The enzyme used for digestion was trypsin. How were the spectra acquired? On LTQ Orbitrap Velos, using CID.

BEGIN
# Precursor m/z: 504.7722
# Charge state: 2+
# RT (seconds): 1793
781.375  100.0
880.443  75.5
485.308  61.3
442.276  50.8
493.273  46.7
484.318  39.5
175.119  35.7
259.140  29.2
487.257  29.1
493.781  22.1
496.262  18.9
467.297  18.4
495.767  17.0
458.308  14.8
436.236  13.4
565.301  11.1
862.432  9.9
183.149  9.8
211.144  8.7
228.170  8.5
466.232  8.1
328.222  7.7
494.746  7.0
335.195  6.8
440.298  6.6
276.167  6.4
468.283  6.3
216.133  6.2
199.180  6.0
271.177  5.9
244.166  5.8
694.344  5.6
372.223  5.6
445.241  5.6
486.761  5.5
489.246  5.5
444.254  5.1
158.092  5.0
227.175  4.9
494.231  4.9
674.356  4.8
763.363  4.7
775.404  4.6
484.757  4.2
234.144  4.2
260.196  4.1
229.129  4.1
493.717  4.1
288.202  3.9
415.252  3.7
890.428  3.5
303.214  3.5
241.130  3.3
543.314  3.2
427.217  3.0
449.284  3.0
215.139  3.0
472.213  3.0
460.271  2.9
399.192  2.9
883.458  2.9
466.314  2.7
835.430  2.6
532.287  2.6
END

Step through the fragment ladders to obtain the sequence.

A neutral mass of 1007.530 Da follows from the precursor at m/z 504.7722 with charge 2+.

y ladder, starting at 19.018 for water plus a proton, read from the C-terminus:
y2 234.144: +215.126 = a gap, perhaps K + S
y3 335.195: +101.051 = T
y4 466.232: +131.037 = M
y5 565.301: +99.069 = V
y6 694.344: +129.043 = E
y7 781.375: +87.031 = S
y8 880.443: +99.068 = V
Remaining mass between the last y ion and MH+: 128.09 = K

The b ladder begins at 1.007 (a proton) and is read from the N-terminus:
b2 228.170: +227.163 = a gap, perhaps K + V
b ion 543.314: +315.144 = an unassigned stretch
b ion 674.356: +131.042 = M
b ion 775.404: +101.048 = T
b ion 862.432: +87.028 = S
Gap from the last b ion to MH+ - H2O: 128.09 = K

Peptide matched to the spectrum: KVSEVMTSK, computed mass 1007.532 Da.

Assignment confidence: 99%
Ions assigned: 211.144 b2-NH3; 216.133 y2-H2O; 228.170 b2; 234.144 y2; 335.195 y3; 427.217 b4-NH3; 466.232 y4; 495.767 precursor-H2O++; 496.262 precursor-NH3++; 543.314 b5; 565.301 y5; 674.356 b6; 694.344 y6; 763.363 y7-H2O; 775.404 b7; 781.375 y7; 862.432 b8; 880.443 y8